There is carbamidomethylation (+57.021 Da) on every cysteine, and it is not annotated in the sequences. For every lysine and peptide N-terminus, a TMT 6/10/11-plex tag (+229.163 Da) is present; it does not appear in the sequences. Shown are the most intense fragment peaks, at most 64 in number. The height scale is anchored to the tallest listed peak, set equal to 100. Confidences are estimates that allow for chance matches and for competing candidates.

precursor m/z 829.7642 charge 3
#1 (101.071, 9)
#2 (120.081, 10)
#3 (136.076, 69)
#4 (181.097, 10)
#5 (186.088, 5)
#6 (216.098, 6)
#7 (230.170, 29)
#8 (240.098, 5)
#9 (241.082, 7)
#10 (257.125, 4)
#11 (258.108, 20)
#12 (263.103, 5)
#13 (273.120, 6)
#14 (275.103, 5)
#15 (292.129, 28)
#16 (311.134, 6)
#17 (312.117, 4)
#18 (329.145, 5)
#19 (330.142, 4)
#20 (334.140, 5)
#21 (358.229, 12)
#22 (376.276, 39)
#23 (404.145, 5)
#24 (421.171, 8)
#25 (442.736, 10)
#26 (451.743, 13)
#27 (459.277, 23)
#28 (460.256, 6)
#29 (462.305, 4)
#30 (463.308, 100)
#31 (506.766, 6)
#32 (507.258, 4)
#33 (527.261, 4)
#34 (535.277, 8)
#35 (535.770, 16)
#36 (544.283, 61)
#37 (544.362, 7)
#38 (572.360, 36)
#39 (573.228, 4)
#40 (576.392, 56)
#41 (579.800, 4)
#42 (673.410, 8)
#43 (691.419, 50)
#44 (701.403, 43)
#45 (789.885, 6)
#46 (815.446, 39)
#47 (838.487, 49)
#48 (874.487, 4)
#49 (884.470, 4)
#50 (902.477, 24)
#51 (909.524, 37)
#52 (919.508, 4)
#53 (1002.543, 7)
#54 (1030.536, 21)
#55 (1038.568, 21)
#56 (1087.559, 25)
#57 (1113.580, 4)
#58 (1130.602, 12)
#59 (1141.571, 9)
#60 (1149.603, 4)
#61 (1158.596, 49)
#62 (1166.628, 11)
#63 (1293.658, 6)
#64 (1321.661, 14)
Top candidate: QTIENSQGAYQEAFDISK (almost certain)
Mods: only the fixed ones
Organism: Rattus norvegicus
Stretches of unproven order: none
Peaks accounted for:
y1: 376.276
y2: 463.308
y3: 576.392
y4: 691.419
y5: 838.487
y6: 909.524
y7: 1038.568
y8: 1166.628
b1: 358.229
b2: 459.277
b3: 572.360
b4: 701.403
b5: 815.446
b6: 902.477
b7: 1030.536
b8: 1087.559
b9: 1158.596
b10: 1321.661
y4-H2O: 673.410
y8-NH3: 1149.603
b6-H2O: 884.470
b9-NH3: 1141.571
a3: 544.362
a6: 874.487
a7: 1002.543
a9: 1130.602
a10: 1293.658
int. QG: 186.088
int. SQ: 216.098
int. QE-H2O: 240.098
int. QGA: 257.125
int. QE: 258.108
int. FD: 263.103
int. SQG: 273.120
int. YQ: 292.129
int. QEA-H2O: 311.134
int. QEA: 329.145
int. NSQ: 330.142
int. AFD: 334.140
int. YQE: 421.171
imm(Q): 101.071
imm(F): 120.081
imm(Y): 136.076
tag ion: 230.170

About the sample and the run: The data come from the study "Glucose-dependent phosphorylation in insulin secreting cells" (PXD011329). The specimen is from Rattus norvegicus. Experimental condition: strain: INS-1E; material: cell lysate; medium: Krebs-Ringer bicarbonate HEPES buffer; multiplexed conditions: high glucose 16.7 mM and low glucose 2.5 mM at 5, 30 and 60 min. The proteins had been digested by trypsin. Analysis was carried out on LTQ Orbitrap Elite.